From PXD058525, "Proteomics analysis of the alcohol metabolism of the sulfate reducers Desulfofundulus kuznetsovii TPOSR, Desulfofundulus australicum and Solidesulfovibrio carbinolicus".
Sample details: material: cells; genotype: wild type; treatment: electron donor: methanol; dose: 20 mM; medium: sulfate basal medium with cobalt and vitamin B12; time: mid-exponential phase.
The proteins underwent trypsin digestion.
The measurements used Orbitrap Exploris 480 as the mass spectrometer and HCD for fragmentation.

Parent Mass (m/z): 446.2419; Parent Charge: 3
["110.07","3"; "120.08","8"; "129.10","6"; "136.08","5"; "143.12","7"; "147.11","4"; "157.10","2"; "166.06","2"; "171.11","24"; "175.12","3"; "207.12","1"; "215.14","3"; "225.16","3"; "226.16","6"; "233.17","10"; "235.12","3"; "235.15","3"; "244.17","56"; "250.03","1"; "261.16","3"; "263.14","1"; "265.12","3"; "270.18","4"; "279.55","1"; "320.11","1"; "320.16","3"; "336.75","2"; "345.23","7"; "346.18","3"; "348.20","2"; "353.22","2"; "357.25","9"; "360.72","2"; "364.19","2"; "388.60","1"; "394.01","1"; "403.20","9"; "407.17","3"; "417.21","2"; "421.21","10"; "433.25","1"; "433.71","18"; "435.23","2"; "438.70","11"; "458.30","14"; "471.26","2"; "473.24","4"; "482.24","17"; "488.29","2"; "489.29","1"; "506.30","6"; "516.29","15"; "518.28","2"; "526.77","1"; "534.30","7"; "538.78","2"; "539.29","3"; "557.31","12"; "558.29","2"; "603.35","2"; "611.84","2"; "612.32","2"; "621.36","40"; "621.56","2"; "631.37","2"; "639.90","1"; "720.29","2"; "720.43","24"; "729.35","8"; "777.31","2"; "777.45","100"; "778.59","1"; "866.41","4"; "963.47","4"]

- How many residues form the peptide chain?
  12 amino acid residues.

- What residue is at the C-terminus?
  Arginine [R].

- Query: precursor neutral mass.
  1335.704 Da, from (m/z − 1.00728) × 3.

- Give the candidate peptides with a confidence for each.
  IFLPHGDPDGLR
ID confidence: 99%
Also possible: none

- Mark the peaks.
  110.07 immonium H; 120.08 immonium F; 175.12 y1; 233.17 a2; 261.16 b2; 345.23 y3; 433.71 y8^2; 473.24 y9-H2O^2; 482.24 y9^2; 538.78 y10^2; 539.29 y5-H2O; 557.31 y5; 612.32 y11^2; 729.35 y7; 866.41 y8; 963.47 y9
Looks chimeric with: IGVYTLPK [z=2] - 147.11 y1; 171.11 b2; 244.17 y2; 270.18 b3; 357.25 y3; 433.25 b4; 458.30 y4; 621.36 y5; 720.43 y6; 777.45 y7